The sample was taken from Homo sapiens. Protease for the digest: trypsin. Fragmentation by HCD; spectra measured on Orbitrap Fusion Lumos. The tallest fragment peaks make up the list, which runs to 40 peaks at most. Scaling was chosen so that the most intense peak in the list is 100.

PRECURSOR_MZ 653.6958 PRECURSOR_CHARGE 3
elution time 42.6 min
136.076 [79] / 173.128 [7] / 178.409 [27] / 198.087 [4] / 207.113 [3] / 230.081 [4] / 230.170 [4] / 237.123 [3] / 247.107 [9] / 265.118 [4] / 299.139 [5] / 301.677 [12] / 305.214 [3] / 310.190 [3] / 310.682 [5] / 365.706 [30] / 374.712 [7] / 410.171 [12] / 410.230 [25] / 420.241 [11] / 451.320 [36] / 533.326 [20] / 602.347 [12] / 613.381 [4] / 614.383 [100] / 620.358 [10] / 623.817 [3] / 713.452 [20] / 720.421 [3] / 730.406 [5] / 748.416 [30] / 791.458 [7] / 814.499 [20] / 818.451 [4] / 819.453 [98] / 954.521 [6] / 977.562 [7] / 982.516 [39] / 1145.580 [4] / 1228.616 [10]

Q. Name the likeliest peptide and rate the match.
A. [+304.2071]-DISQAYYTVYK[+304.2071]
Confidence: 0.99

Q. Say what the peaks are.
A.
136.076	imm. Y
237.123	internal YT-CO
247.107	internal YT-H2O
265.118	internal YT
305.214	cleaved tag
420.241	b1
451.320	y1
533.326	b2
602.347	b3-H2O
614.383	y2
620.358	b3
713.452	y3
720.421	a4
730.406	b4-H2O
748.416	b4
791.458	a5
814.499	y4
819.453	b5
954.521	a6
977.562	y5
982.516	b6
1145.580	b7
1228.616	b8-H2O

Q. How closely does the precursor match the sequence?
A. A theoretical m/z of 653.6955 puts the error at +0.5 ppm.

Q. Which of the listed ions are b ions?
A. b1, b2, b3, b4, b5, b6 and b7.

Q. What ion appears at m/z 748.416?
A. The signal at m/z 748.416 corresponds to b4, namely the first 4 residues (DISQ), charge 1+.